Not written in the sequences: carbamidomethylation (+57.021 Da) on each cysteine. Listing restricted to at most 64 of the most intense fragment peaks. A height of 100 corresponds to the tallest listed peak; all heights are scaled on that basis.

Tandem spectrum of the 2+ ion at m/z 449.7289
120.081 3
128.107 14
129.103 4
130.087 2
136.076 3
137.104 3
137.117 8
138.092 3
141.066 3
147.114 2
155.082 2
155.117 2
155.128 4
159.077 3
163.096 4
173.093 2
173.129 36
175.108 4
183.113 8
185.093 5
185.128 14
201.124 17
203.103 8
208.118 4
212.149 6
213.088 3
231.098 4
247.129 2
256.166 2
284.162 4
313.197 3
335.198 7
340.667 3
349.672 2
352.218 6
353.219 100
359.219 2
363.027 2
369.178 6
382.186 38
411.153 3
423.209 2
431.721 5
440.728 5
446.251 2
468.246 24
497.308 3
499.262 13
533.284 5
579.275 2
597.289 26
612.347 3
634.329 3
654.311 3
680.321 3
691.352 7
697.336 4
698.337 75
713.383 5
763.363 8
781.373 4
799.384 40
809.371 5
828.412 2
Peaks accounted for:
- y1 +R[Label:13C(6)15N(4)], 185.128
- y2 +A, 256.166
- y3 +P, 353.219
- y4 +D, 468.246
- y5 +E, 597.289
- y6 +T, 698.337
- y6 2+, 349.672
- y7 +T, 799.384
- b2 +VT, 201.124
- y5-H2O, 579.275
- y6-H2O, 680.321
- y6-H2O 2+, 340.667
- y7-H2O, 781.373
- b2-H2O, 183.113
- b3-H2O, 284.162
- a2, 173.129
- parent-H2O 2+, 440.728
- internal TT-CO, 175.108
- internal DP-CO, 185.093
- internal TT, 203.103
- internal DP, 213.088
- internal TE, 231.098
Putative peptide: VTTEDPAR[Label:13C(6)15N(4)]
How sure: 0.99
Bonds covered: 7 of 7 | Protein: Pyruvate carboxylase, mitochondrial (PC, P11498) | Location: 378-385 | Protein's organism: Homo sapiens

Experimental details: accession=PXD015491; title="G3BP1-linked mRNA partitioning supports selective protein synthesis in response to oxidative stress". The sample was taken from Homo sapiens. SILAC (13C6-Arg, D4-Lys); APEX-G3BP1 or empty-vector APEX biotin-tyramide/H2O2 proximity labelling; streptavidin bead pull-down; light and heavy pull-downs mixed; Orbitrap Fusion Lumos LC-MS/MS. Recorded for this sample: strain: PC-3; material: cells; extract: streptavidin pull-down of APEX-biotinylated proteins; silac mix: light empty-vector APEX control and heavy APEX-G3BP1. Proteins were proteolysed with trypsin. Which instrument and fragmentation? Orbitrap Fusion Lumos and HCD.